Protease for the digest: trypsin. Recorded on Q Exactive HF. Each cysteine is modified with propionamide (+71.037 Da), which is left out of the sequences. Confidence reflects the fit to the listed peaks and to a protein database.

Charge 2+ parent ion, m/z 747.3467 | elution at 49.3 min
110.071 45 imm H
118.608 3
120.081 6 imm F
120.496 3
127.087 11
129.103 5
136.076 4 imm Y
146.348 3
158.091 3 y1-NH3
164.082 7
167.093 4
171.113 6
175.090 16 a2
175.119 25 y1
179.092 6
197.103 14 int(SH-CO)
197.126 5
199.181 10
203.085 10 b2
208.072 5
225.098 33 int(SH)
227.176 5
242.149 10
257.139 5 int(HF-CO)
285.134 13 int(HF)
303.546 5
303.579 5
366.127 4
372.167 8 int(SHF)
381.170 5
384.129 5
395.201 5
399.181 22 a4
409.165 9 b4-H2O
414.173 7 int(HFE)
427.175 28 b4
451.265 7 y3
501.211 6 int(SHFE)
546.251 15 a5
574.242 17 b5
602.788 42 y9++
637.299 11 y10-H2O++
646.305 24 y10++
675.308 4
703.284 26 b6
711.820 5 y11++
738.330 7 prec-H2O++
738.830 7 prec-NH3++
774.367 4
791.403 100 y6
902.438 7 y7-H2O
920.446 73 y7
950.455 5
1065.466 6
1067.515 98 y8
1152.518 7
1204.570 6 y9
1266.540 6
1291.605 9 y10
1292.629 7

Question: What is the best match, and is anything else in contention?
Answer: AMSHFEPNEYIR
Estimated probability: 99%

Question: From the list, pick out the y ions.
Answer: y1, y3, y6, y7, y8, y9, y10 and y11.